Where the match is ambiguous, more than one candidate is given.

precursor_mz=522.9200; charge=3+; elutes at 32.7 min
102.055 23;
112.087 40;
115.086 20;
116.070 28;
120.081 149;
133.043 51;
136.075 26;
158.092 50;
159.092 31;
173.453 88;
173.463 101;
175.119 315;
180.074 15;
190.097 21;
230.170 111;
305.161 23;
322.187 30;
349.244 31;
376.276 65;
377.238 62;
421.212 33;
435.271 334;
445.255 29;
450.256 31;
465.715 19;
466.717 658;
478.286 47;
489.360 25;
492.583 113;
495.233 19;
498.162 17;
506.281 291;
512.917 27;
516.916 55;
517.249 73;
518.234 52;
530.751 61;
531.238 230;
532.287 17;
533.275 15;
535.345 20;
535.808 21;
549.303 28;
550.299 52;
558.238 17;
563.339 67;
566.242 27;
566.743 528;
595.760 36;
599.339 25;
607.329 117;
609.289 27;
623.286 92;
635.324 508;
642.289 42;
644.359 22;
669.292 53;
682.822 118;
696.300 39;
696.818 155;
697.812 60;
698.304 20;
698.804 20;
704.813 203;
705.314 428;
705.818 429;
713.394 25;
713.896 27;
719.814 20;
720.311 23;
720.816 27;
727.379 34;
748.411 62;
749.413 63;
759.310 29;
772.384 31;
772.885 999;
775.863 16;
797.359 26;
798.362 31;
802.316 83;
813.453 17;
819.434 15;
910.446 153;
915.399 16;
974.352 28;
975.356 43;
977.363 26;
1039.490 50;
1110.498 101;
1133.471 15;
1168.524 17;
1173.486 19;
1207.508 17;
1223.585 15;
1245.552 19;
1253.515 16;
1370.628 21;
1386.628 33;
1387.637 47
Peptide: (tmt)-FEELC(cam)SDLFR + a sodium ion in place of a proton (+21.982 Da) (site open)
P(correct): 90%
Observed mass: 1565.738 Da
Marked peaks: 102.055 -> imm. E, 112.087 -> imm. R-NH3, 120.081 -> imm. F, 133.043 -> imm. C(cam), 158.092 -> y1-NH3, 175.119 -> y1, 230.170 -> whole tag, 305.161 -> y2-NH3, 322.187 -> y2, 349.244 -> a1, 377.238 -> b1, 435.271 -> y3, 478.286 -> a2, 506.281 -> b2, 516.916 -> precursor-H2O^3+, 517.249 -> precursor-H2O^3+ iso1, 531.238 -> y8^2+, 532.287 -> y4-H2O, 533.275 -> y4-NH3, 550.299 -> y4, 595.760 -> y9^2+, 797.359 -> y6, 910.446 -> y7, 1173.486 -> y9-NH3, 1245.552 -> b8

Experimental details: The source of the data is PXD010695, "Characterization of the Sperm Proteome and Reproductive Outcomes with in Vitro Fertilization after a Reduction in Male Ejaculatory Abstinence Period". Sample species: Homo sapiens. Recorded for this sample: material: sperm from semen; clinical group: normal. Digestion of the proteins employed trypsin. Instrument and fragmentation method: Orbitrap Fusion, HCD.